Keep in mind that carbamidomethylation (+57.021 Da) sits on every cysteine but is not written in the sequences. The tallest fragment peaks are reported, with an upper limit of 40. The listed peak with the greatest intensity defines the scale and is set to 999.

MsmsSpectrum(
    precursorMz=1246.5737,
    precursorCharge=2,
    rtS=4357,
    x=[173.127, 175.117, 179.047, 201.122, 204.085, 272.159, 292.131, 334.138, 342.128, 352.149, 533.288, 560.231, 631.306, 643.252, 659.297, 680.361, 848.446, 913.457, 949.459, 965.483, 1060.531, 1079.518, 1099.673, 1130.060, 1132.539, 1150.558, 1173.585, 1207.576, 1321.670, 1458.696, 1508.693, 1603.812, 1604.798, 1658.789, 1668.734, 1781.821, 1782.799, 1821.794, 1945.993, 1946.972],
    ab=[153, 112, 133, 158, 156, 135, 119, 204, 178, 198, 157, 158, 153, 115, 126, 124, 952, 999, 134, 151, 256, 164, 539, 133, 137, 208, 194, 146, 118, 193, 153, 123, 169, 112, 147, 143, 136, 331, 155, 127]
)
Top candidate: SYTMVELCSEDDTLPAFSVEAK
Posterior probability: 90%
Alternative assignments: n/a
Chemical formula: C107H166N24O40S2 | Precursor error: +7.8 ppm | Explained intensity: 29% | Bonds covered: 7 of 21 | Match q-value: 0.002 | Protein: IgGFc-binding protein (FCGBP, Q9Y6R7) | Taxon: Homo sapiens | Precursor neutral mass: 2491.133 Da
Identified fragments:
848.446,y8
334.138,b3-H2O
352.149,b3
201.122,y2-NH3
533.288,y5
631.306,int PAFSVE
1508.693,y14
1668.734,y15
1781.821,y16
680.361,y6

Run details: The specimen is from Homo sapiens. Saliva from people presenting with symptoms suggestive of tuberculosis was profiled by label-free shotgun proteomics to find candidate diagnostic protein biomarkers. Eleven confirmed TB cases were age-matched with eleven patients with other respiratory diseases, and pooled TB and non-TB samples were also run. Conditions of this sample: material: saliva. The protein sample was treated with trypsin for digestion. Acquired on Q Exactive with HCD.